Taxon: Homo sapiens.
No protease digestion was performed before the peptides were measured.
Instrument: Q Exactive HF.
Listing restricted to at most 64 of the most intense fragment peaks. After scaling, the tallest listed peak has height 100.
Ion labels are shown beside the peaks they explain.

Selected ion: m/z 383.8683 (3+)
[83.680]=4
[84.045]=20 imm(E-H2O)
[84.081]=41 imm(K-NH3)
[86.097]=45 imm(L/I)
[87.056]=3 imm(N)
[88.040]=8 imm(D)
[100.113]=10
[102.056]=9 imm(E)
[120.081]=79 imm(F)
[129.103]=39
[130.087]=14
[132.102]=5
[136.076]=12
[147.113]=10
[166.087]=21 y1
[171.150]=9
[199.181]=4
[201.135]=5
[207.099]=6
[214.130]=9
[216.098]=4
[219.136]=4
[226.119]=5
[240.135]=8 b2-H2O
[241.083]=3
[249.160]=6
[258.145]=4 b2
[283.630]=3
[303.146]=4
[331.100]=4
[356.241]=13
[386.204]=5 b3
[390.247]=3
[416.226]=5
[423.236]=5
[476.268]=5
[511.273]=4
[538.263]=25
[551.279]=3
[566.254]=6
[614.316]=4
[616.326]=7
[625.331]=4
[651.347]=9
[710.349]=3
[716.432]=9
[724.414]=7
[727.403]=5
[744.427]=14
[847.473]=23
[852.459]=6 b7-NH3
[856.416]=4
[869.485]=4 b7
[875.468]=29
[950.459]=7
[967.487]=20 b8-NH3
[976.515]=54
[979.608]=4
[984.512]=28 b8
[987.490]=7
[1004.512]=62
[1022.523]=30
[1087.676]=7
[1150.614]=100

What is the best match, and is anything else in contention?
KEQKLQNDF - 95%

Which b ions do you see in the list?
b2, b3, b7 and b8.

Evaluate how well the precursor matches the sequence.
Computed m/z 383.8681, giving +0.4 ppm error.